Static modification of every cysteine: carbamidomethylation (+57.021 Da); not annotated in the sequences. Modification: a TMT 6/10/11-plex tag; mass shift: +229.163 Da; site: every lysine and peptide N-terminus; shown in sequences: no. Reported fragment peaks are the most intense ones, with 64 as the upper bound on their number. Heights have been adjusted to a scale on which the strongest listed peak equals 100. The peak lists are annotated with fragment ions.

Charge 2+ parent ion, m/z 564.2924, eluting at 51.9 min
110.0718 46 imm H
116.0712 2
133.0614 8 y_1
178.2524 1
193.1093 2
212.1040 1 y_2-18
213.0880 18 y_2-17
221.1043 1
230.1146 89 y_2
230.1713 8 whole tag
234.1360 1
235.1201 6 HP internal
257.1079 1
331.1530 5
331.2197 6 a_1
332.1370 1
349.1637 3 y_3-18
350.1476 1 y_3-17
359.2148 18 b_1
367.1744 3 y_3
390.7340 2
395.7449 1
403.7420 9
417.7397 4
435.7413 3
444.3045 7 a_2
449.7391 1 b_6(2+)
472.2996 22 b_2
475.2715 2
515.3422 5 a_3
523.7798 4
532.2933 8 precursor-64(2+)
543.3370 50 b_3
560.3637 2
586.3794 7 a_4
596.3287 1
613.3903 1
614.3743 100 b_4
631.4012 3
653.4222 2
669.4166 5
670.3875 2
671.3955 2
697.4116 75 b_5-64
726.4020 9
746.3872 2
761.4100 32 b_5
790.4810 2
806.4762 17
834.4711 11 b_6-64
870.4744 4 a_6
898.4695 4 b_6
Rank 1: ELAAM[Oxidation]HPN
Reliability: 99%
Mods: oxidation on M5
Molecular formula: C45[13C]4H79N12[15N]O15S
Backbone bonds with an ion: 7 of 7
From protein: Probable transaldolase (tal, B8FZ81)
Residues: 72-79
Observed mass: 1126.570 Da
Termini: one end was not made by the enzyme
Stretches of unproven order: none

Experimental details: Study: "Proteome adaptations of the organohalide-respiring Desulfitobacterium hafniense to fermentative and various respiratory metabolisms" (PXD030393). The sample comes from Desulfitobacterium hafniense DCB-2. The sample: strain: DCB-2; material: cells; extract: OFF-Gel peptide fraction; fraction: 04. Protein digestion was performed with trypsin. The peptide ions were fragmented by HCD; the mass spectrometer was Orbitrap Fusion Lumos.